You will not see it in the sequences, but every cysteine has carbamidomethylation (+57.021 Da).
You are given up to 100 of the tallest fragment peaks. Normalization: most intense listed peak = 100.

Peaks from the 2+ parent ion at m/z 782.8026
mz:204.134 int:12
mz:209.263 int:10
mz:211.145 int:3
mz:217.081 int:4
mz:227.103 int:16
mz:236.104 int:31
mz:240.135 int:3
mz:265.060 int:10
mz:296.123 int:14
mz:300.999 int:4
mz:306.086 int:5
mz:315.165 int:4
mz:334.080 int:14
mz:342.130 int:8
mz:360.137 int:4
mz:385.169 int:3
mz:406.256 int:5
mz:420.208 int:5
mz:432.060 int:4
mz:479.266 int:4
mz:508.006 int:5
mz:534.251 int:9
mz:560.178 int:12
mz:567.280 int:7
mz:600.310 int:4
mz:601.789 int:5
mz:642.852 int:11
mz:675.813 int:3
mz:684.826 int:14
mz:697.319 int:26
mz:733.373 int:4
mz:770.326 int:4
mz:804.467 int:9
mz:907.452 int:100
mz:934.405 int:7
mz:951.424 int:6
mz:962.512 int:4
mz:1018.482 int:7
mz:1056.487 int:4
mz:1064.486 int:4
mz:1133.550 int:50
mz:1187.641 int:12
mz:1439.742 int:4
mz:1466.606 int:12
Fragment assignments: 204.134 y2 | 420.208 y4 | 534.251 y5 | 697.319 y6 | 907.452 y8 | 1133.550 y10 | 567.280 y10 2+ | 265.060 b2 | 432.060 b3 | 315.165 y3-H2O | 1018.482 y9-H2O | 601.789 y11-H3PO4 2+ | 334.080 b3-H3PO4 | 560.178 b5-H3PO4 | 770.326 b7-H3PO4 | 211.145 int. PI | 217.081 int. SE | 227.103 int. PE
Call: S(+79.97)PS(+79.97)PEPIYNSEGK
Est. probability: 99%
Competing matches: none in contention
Mods: phosphorylation on S1 and phosphorylation on S3 | Mass error: +0.7 ppm | Cleavages seen: 7 of 12 | Species: Homo sapiens | Precursor neutral mass: 1563.591 Da | Stretches of unproven order: S1-P2, P4-E5, P6-I7, S10-E11, G12-K13

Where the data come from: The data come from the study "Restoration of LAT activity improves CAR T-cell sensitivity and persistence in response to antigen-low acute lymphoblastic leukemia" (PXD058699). The sample was sourced from Homo sapiens. The protein sample was treated with trypsin for digestion. Instrument of acquisition: Q Exactive HF-X. Processing: isotope clusters collapsed and converted to charge 1; other peaks left as measured.